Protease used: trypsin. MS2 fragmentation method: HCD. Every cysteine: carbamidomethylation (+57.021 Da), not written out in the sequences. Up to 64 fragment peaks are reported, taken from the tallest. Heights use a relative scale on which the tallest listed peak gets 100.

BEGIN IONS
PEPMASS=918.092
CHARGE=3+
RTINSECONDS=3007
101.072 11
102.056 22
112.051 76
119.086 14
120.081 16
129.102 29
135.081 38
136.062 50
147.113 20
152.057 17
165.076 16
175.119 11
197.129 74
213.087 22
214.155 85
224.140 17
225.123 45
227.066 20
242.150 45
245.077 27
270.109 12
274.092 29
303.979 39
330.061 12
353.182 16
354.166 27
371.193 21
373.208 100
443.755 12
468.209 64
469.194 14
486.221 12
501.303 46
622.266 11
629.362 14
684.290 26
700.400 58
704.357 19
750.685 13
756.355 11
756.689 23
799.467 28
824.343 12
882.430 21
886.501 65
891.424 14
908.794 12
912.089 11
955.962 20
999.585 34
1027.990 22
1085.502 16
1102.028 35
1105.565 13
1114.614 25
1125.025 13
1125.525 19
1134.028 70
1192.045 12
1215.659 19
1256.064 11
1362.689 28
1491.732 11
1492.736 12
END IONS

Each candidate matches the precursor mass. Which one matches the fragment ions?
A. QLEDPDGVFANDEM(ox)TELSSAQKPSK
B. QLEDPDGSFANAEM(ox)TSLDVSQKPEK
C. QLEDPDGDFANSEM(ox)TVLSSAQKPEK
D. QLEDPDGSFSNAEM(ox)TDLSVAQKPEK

Answer: D

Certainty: 99%
Marked peaks: [(147.113, "y1"), (373.208, "y3"), (501.303, "y4"), (629.362, "y5"), (700.400, "y6"), (799.467, "y7"), (886.501, "y8"), (443.755, "y8^2"), (999.585, "y9"), (1114.614, "y10"), (1215.659, "y11"), (1362.689, "y12"), (1491.732, "y13"), (882.430, "y16^2"), (955.962, "y17^2"), (1027.990, "y19^2"), (1085.502, "y20^2"), (1134.028, "y21^2"), (1256.064, "y23^2"), (242.150, "b2"), (371.193, "b3"), (486.221, "b4"), (129.102, "y1-H2O"), (1102.028, "y21-CH4SO^2"), (1125.025, "y21-H2O^2"), (1125.525, "y21-NH3^2"), (224.140, "b2-H2O"), (225.123, "b2-NH3"), (353.182, "b3-H2O"), (354.166, "b3-NH3"), (468.209, "b4-H2O"), (469.194, "b4-NH3"), (824.343, "b8-H2O"), (101.072, "a1"), (214.155, "a2"), (912.089, "p-H2O^3"), (213.087, "internal DP"), (227.066, "internal ED-H2O"), (245.077, "internal ED"), (270.109, "internal PDG"), (102.056, "Imm-E"), (120.081, "Imm-F"), (1492.736, "y13+i")]